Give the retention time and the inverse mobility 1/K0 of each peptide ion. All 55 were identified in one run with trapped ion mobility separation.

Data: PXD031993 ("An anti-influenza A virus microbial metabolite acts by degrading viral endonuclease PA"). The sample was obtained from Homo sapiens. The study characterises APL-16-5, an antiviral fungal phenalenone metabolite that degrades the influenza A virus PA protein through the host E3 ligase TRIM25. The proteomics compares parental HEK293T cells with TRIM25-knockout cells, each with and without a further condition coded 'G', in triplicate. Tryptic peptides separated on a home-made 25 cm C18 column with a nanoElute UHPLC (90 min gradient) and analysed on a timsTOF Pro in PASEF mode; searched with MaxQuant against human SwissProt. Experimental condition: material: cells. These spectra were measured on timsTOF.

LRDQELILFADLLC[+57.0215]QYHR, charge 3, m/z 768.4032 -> 1/K0 1.035, RT 82.1 min
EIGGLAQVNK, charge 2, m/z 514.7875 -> 1/K0 0.852, RT 24.1 min
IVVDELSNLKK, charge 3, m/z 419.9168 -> 1/K0 0.764, RT 36.8 min
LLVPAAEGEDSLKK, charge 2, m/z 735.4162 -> 1/K0 1.082, RT 33.5 min
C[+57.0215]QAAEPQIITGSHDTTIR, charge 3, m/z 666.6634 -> 1/K0 0.969, RT 31.0 min
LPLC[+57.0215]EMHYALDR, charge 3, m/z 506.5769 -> 1/K0 0.805, RT 46.6 min
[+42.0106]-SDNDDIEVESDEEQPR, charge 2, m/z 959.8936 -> 1/K0 1.130, RT 30.6 min
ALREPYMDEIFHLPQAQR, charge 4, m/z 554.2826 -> 1/K0 0.868, RT 61.8 min
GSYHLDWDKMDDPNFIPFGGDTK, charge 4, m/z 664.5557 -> 1/K0 0.914, RT 69.7 min
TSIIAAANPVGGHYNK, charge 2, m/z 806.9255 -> 1/K0 1.112, RT 32.6 min
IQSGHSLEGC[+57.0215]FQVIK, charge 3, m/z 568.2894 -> 1/K0 0.830, RT 40.1 min
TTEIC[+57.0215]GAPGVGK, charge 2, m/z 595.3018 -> 1/K0 0.899, RT 19.8 min
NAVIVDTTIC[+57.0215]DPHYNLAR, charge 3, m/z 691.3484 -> 1/K0 0.990, RT 48.5 min
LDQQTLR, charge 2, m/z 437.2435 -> 1/K0 0.808, RT 11.7 min
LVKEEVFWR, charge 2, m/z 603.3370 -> 1/K0 0.945, RT 39.5 min
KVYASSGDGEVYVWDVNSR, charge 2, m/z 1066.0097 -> 1/K0 1.214, RT 45.0 min
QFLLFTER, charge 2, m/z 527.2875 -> 1/K0 0.855, RT 63.2 min
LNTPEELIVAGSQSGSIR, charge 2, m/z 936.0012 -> 1/K0 1.132, RT 58.7 min
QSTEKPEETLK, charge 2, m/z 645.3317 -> 1/K0 0.976, RT 8.1 min
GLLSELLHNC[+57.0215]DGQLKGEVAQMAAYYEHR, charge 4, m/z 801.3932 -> 1/K0 1.033, RT 79.4 min
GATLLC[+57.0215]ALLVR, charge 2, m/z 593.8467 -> 1/K0 0.925, RT 76.9 min
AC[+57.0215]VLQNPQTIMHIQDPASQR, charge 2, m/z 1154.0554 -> 1/K0 1.247, RT 51.1 min
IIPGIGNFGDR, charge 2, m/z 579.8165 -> 1/K0 0.905, RT 52.5 min
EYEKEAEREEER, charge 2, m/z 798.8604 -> 1/K0 1.073, RT 7.3 min
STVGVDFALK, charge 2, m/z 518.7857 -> 1/K0 0.848, RT 48.0 min
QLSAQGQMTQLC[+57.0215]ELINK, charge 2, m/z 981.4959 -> 1/K0 1.204, RT 65.2 min
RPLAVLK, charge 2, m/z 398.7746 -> 1/K0 0.812, RT 16.3 min
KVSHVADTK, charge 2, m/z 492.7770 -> 1/K0 0.820, RT 3.1 min
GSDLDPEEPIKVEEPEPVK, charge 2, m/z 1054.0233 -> 1/K0 1.220, RT 43.6 min
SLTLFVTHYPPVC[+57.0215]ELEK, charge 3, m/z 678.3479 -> 1/K0 0.863, RT 68.2 min
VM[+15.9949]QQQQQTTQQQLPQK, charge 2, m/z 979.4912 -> 1/K0 1.158, RT 10.4 min
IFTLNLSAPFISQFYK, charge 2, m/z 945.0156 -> 1/K0 1.161, RT 89.6 min
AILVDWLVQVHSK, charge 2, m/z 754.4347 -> 1/K0 1.089, RT 72.3 min
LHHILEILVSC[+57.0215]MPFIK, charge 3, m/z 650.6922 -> 1/K0 0.865, RT 81.7 min
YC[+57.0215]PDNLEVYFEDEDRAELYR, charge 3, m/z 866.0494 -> 1/K0 1.034, RT 67.0 min
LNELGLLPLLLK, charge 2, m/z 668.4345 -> 1/K0 0.972, RT 89.0 min
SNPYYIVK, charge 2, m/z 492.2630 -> 1/K0 0.865, RT 30.1 min
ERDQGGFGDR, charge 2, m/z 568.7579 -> 1/K0 0.878, RT 7.5 min
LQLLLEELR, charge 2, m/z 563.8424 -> 1/K0 0.910, RT 70.9 min
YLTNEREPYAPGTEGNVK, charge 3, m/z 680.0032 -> 1/K0 0.885, RT 25.1 min
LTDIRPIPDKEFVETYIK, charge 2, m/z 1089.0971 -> 1/K0 1.277, RT 57.5 min
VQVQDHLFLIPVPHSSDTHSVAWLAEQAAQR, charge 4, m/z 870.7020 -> 1/K0 1.105, RT 73.0 min
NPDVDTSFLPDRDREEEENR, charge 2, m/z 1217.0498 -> 1/K0 1.294, RT 33.1 min
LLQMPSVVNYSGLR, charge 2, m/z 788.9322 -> 1/K0 1.060, RT 68.1 min
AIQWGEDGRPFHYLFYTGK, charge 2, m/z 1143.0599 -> 1/K0 1.308, RT 64.4 min
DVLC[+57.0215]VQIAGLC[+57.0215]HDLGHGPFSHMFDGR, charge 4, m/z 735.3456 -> 1/K0 0.943, RT 78.8 min
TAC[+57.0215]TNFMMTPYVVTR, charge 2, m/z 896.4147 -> 1/K0 1.135, RT 62.7 min
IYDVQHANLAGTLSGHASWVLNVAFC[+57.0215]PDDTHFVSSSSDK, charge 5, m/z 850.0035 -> 1/K0 1.060, RT 78.2 min
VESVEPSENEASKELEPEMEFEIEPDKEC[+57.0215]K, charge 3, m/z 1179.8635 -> 1/K0 1.170, RT 53.8 min
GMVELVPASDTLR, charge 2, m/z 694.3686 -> 1/K0 0.995, RT 55.1 min
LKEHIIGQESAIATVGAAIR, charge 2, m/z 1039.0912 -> 1/K0 1.234, RT 46.8 min
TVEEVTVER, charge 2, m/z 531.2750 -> 1/K0 0.838, RT 17.6 min
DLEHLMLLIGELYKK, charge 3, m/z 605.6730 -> 1/K0 0.895, RT 89.3 min
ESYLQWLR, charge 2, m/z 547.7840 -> 1/K0 0.880, RT 63.3 min
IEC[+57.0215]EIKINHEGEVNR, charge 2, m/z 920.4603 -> 1/K0 1.127, RT 19.0 min